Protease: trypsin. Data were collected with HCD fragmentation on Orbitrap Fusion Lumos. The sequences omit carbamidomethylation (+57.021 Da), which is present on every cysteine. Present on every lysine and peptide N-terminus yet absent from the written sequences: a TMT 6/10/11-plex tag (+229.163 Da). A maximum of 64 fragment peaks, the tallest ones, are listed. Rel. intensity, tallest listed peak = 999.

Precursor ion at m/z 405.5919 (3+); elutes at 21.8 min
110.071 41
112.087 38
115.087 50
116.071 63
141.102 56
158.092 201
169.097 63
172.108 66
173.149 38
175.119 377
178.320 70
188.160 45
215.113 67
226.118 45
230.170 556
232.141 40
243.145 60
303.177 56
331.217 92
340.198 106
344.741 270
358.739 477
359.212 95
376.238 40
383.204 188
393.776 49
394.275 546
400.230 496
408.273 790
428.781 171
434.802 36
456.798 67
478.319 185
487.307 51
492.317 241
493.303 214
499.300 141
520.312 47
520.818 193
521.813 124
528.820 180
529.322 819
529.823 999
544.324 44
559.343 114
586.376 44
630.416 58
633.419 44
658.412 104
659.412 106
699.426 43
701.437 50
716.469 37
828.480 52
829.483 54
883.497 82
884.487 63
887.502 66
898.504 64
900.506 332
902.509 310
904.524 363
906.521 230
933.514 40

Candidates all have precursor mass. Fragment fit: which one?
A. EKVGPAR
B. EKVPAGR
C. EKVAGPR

B, namely EKVPAGR. Tally of matched b and y ions: 9 for A, 12 for B and 8 for C.

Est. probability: 99%
Interpreted peaks:
- 112.087: imm. R-NH3
- 158.092: y1-NH3
- 175.119: y1
- 215.113: y2-NH3
- 226.118: PAG internal
- 230.170: intact tag
- 232.141: y2
- 303.177: y3
- 331.217: a1
- 358.739: b2++
- 359.212: b1
- 383.204: y4-NH3
- 400.230: y4
- 408.273: b3++
- 428.781: y6++
- 456.798: b4++
- 492.317: b5++
- 499.300: y5
- 716.469: b2